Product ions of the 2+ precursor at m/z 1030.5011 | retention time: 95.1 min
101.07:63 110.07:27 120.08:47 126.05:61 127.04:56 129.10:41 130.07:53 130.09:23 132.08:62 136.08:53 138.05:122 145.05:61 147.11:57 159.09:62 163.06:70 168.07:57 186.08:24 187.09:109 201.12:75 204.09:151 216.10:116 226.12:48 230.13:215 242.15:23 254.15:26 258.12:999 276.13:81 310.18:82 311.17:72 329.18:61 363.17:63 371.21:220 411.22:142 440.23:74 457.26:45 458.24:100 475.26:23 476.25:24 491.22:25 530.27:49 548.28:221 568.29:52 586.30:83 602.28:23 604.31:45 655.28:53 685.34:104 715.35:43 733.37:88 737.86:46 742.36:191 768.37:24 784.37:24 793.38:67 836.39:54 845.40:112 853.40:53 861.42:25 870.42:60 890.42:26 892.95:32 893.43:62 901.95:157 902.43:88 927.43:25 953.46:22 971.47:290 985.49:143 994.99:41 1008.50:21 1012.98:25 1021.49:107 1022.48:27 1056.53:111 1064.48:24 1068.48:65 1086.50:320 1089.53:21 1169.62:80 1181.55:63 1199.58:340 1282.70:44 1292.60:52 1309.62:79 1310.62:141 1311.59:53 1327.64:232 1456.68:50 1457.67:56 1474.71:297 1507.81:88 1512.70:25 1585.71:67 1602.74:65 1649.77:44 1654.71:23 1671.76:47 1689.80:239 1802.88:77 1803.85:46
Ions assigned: 101.07 [imm. Q], 110.07 [imm. H], 120.08 [imm. F], 129.10 [y1-H2O], 130.09 [y1-NH3], 136.08 [imm. Y], 147.11 [y1], 159.09 [imm. W], 201.12 [internal LS], 216.10 [internal SQ], 230.13 [a2], 242.15 [internal QL], 258.12 [b2], 276.13 [internal QF], 310.18 [y2], 311.17 [internal LSQ-H2O], 329.18 [internal LSQ], 363.17 [internal SQF], 371.21 [b3], 411.22 [y3], 440.23 [b4-H2O], 458.24 [b4], 476.25 [internal LSQF], 491.22 [internal SQFQ], 530.27 [y4-H2O], 548.28 [y4], 568.29 [b5-H2O], 586.30 [b5], 685.34 [y5], 733.37 [b6], 737.86 [y12²⁺], 742.36 [y6], 793.38 [y13-NH3²⁺], 836.39 [y14-H2O²⁺], 845.40 [y14²⁺], 853.40 [y7-NH3], 861.42 [b7], 870.42 [y7], 892.95 [y15-H2O²⁺], 893.43 [y15-NH3²⁺], 901.95 [y15²⁺], 953.46 [y8-H2O], 971.47 [y8], 994.99 [y16²⁺], 1021.49 [prec-H2O²⁺], 1068.48 [y9-H2O], 1086.50 [y9], 1089.53 [b9], 1199.58 [y10], 1309.62 [y11-H2O], 1310.62 [y11-NH3], 1327.64 [y11], 1456.68 [y12-H2O], 1457.67 [y12-NH3], 1474.71 [y12], 1649.77 [b14], 1689.80 [y14], 1802.88 [y15]
Rank 1: AWLSQFQLDTQGHHTYK
Chance of being right: 99%
Modifications: none | Elemental formula: C94H134N26O27 | Calculated mass: 2058.9912 Da | Matched intensity: 74% | Backbone bonds with an ion: 16 of 16 | Observed mass: 2058.988 Da | Stretches of unproven order: none

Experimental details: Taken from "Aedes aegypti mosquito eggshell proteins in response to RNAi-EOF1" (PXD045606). Source species: Aedes aegypti aegypti. Conditions of this sample: material: eggshell from mature ovarian follicles; extract: 6 M guanidine hydrochloride extraction, gel band; time: 4 days after blood meal. Enzyme: trypsin. The experiment used Q Exactive Plus as its mass spectrometer.